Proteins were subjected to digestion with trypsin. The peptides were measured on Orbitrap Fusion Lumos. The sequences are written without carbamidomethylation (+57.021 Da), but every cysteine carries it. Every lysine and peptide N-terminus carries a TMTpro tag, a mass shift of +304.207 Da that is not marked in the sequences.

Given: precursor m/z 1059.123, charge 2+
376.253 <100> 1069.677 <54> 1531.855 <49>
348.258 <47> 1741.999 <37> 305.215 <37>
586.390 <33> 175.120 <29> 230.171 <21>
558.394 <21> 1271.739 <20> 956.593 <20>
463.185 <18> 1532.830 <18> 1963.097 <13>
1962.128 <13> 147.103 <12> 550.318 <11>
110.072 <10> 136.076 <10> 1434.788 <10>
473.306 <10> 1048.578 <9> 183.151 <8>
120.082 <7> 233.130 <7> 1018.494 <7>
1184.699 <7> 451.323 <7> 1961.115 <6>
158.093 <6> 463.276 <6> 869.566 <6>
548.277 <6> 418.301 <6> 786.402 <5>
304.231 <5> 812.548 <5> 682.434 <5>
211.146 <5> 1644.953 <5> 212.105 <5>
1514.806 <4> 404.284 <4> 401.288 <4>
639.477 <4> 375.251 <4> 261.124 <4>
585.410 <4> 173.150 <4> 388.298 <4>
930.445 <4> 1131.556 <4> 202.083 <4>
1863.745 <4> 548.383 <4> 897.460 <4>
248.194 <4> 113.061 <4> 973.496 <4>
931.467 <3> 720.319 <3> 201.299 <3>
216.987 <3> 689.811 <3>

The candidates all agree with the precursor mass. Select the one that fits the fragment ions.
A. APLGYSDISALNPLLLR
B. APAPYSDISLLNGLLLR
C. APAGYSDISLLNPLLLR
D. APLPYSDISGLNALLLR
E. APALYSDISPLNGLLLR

Answer: D
In terms of matched b and y ions, the counts are 8 for A, 6 for B, 6 for C, 18 for D and 6 for E.

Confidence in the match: 99%
Explained peaks: 175.120 = y_1 | 401.288 = y_3 | 585.410 = y_5 | 812.548 = y_7 | 869.566 = y_8 | 956.593 = y_9 | 1069.677 = y_10 | 1184.699 = y_11 | 1271.739 = y_12 | 1434.788 = y_13 | 1531.855 = y_14 | 1644.953 = y_15 | 1741.999 = y_16 | 376.253 = b_1 | 473.306 = b_2 | 586.390 = b_3 | 1048.578 = b_7 | 1532.830 = b_12 | 158.093 = y_1-17 | 682.434 = y_6-17 | 1514.806 = b_12-18 | 348.258 = a_1 | 558.394 = a_3 | 183.151 = PL-28 internal | 211.146 = PL internal | 233.130 = PY-28 internal | 261.124 = PY internal | 463.185 = PYSD internal | 136.076 = immonium Y | 305.215 = cleaved tag